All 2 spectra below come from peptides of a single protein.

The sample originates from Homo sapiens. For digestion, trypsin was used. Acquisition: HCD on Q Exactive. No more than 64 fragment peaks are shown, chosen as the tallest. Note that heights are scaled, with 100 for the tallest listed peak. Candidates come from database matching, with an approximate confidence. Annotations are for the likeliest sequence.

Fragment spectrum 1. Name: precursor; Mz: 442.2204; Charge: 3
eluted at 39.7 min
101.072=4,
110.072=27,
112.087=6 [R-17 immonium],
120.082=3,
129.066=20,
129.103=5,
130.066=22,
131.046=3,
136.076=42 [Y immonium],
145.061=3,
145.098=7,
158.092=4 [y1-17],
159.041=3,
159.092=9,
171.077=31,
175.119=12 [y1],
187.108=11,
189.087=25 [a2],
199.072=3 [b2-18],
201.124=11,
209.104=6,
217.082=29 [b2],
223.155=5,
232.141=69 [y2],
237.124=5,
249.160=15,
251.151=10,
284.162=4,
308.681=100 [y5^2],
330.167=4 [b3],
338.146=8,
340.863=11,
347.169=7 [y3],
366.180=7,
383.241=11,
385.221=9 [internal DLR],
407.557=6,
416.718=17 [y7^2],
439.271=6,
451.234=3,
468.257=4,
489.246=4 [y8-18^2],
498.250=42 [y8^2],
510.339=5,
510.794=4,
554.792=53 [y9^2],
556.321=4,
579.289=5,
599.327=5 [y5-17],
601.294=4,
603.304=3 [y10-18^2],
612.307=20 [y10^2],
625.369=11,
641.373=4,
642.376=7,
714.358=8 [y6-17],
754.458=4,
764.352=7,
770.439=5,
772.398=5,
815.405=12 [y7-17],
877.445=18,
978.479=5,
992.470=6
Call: TDLYTDLRDGR
Conf.: 0.99

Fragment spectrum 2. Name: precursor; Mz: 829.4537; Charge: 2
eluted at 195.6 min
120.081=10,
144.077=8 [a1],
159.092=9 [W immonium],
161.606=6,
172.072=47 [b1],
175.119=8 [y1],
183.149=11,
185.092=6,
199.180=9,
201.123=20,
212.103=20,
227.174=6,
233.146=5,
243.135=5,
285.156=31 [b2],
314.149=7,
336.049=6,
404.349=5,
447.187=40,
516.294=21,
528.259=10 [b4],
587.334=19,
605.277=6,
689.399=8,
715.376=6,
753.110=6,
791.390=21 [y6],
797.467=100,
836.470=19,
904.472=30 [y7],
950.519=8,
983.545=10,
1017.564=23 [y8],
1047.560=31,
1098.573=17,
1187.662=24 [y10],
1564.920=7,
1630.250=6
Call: [Carbamyl]-QLWGLLIEETEKR
Conf.: 0.90

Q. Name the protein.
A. Spectrin beta chain, non-erythrocytic 1 (SPTBN1, Q01082).